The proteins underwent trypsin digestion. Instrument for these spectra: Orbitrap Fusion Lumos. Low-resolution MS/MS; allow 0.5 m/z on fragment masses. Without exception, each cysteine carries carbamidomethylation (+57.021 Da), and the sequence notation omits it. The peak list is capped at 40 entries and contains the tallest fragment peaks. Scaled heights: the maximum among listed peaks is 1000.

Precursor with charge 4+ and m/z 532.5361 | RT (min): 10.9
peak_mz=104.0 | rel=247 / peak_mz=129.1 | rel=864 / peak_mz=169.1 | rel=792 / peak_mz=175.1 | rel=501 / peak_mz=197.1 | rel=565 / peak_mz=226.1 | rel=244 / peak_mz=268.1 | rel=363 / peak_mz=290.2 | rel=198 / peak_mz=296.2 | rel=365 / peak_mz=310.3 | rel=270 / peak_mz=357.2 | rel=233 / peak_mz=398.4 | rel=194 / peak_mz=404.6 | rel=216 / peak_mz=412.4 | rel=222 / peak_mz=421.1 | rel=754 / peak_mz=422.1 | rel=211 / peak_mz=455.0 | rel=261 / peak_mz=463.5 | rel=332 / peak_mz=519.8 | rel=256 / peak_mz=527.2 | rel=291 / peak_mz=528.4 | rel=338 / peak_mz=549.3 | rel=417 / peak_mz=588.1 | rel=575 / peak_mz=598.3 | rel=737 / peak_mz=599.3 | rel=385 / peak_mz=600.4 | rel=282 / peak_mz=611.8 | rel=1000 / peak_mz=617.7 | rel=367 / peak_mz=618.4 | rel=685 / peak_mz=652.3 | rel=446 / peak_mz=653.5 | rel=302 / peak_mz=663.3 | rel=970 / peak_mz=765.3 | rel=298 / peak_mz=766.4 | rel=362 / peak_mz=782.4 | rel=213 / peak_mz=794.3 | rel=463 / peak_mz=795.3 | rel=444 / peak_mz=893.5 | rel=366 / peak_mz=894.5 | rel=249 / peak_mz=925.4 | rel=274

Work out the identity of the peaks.
y(5) 663.3
y(3) 421.1
y(1) 175.1
y(6) 794.3
b(6) 652.3
y(4) 549.3
y(10)++ 617.7
b(8) 893.5
b(3) 296.2
a(3) 268.1
precursor-H2O++++ 528.4
b(7) 765.3
b(14)+++ 527.2
y(7) 925.4
y(11)+++ 455.0
y(8)++ 519.8
b(8) M+1 894.5
Imm-M 104.0
y(10)+++ 412.4
y(3) M+1 422.1
y(2) 290.2

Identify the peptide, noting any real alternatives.
(pyro)-QAIAERIKPVLMMNKMDR, 99%

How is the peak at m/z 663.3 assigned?
m/z 663.3 represents y(5), namely the last 5 residues (NKMDR), charge 1+.

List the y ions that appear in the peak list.
y1, y2, y3, y4, y5, y6, y7, y8, y10 and y11.